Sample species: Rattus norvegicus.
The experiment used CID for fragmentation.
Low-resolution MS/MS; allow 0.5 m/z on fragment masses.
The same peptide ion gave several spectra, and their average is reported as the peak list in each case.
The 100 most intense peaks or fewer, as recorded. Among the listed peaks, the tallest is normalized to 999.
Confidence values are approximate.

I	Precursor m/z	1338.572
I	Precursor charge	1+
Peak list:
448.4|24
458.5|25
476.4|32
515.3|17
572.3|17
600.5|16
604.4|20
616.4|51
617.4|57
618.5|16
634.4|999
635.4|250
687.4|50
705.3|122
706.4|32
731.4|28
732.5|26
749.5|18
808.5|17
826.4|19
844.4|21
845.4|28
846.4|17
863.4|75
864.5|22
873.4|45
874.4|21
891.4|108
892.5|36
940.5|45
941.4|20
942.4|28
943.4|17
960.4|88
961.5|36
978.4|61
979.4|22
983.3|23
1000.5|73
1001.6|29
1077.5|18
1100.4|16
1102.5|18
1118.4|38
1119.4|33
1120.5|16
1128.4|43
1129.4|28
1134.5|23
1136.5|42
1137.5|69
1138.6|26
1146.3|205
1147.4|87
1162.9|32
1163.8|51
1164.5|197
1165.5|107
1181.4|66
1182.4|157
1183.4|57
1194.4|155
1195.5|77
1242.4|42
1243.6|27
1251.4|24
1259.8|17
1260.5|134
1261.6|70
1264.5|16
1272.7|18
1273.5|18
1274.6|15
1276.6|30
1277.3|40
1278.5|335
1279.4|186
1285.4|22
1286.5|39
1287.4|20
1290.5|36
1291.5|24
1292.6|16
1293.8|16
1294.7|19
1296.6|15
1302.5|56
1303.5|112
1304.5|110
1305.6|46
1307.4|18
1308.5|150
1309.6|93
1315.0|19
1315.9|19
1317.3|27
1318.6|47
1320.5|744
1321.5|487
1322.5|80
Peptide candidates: {"SGGHHGGDWSWR": "confident, 99%"}
Mods: none; Calculated monoisotopic mass: 1337.5650 Da; Intensity explained: 38%; Protein: Mannosyl-oligosaccharide glucosidase (Mogs, O88941); Location: 175-186; Protein's organism: Rattus norvegicus; Residues the ladder does not order: S1-D8, S10-W11
Fragment matches: 634.4 = y4 | 1320.5 = prec-H2O | 635.4 = y4 13C | 1164.5 = b11 | 705.3 = b8 | 891.4 = b9 | 1165.5 = b11 13C | 960.4 = b10-H2O | 873.4 = b9-H2O | 961.5 = b10-H2O 13C | 892.5 = b9 13C | 706.4 = b8 13C | 874.4 = b9-H2O 13C